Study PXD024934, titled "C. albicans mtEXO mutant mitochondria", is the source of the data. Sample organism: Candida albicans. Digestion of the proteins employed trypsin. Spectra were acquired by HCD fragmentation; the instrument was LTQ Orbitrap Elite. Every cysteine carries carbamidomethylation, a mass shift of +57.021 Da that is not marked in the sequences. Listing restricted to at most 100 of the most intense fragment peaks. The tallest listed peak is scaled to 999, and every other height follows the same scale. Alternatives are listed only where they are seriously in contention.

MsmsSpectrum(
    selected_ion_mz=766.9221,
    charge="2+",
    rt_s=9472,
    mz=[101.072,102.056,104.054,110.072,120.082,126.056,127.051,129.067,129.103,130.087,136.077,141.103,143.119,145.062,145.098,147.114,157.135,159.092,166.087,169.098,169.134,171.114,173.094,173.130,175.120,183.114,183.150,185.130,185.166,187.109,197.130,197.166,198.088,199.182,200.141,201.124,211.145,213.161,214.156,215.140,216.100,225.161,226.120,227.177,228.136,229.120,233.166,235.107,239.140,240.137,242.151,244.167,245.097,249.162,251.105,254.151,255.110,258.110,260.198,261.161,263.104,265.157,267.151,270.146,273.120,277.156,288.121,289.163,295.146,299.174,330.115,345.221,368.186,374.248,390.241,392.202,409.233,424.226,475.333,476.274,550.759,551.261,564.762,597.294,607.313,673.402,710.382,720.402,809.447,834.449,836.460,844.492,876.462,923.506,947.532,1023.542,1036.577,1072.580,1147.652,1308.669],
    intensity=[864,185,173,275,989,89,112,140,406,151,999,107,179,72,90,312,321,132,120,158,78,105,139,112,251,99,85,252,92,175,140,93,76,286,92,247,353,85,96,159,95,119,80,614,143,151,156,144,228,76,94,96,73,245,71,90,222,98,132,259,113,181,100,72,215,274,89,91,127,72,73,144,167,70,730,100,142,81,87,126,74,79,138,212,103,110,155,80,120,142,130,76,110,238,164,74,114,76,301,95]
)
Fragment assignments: y1 (147.114), y2 (260.198), y4 (476.274), y5 (607.313), y6 (720.402), y7 (834.449), y8 (947.532), y10 (1147.652), b2 (145.062), b3 (273.120), y1-H2O (129.103), y1-NH3 (130.087), b2-H2O (127.051), b3-H2O (255.110), immonium Q (101.072), immonium E (102.056), immonium M (104.054)
Suggested sequence: GSQISLLNIMSELK (confidence 0.90)
Modifications: none; Bond coverage: 10 of 13; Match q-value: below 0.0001; From protein: Chromatin-remodeling ATPase (CAALFM_C103360WA, A0A1D8PCZ6); Residues: 624-637; Taxon: Candida albicans; Residues the ladder does not order: G1-S2, S5-L6, S11-E12